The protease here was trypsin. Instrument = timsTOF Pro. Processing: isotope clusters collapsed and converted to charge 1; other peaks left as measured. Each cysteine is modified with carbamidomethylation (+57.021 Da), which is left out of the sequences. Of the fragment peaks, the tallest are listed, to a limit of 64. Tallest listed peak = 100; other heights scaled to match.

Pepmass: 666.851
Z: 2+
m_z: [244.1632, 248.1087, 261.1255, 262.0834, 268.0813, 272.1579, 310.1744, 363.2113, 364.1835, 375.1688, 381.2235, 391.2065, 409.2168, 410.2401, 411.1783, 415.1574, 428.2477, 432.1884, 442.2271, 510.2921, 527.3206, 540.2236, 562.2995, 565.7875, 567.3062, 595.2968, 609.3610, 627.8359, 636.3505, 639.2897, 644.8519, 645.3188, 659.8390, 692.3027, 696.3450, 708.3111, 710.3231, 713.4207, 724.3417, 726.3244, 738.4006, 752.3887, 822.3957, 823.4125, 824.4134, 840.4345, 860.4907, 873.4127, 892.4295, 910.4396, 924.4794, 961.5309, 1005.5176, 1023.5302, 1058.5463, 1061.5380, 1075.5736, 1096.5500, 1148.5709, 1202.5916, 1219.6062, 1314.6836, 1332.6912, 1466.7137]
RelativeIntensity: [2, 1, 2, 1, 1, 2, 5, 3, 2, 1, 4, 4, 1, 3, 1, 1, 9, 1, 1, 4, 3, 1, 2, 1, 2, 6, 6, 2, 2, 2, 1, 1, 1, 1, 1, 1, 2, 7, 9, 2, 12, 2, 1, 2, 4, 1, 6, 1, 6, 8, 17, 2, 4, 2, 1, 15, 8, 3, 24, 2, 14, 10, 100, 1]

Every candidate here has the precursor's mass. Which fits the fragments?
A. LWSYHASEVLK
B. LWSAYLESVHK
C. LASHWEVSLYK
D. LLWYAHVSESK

Option: C; peptide: LASHWEVSLYK. Matched b and y fragment ions: 1 for A, 1 for B, 15 for C and 1 for D.

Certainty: 99%
Peak assignments: 244.1632 is a(3); 272.1579 is b(3); 310.1744 is y(2); 364.1835 is internal-SLY; 381.2235 is a(4); 391.2065 is b(4)-H2O; 409.2168 is b(4); 411.1783 is internal-SHW; 510.2921 is y(4); 565.7875 is y(9)-H2O++; 567.3062 is a(5); 595.2968 is b(5); 609.3610 is y(5); 696.3450 is a(6); 724.3417 is b(6); 738.4006 is y(6); 823.4125 is b(7); 892.4295 is b(8)-H2O; 910.4396 is b(8); 924.4794 is y(7); 1005.5176 is b(9)-H2O; 1023.5302 is b(9); 1061.5380 is y(8); 1148.5709 is y(9); 1202.5916 is y(10)-NH3; 1219.6062 is y(10); 1332.6912 is p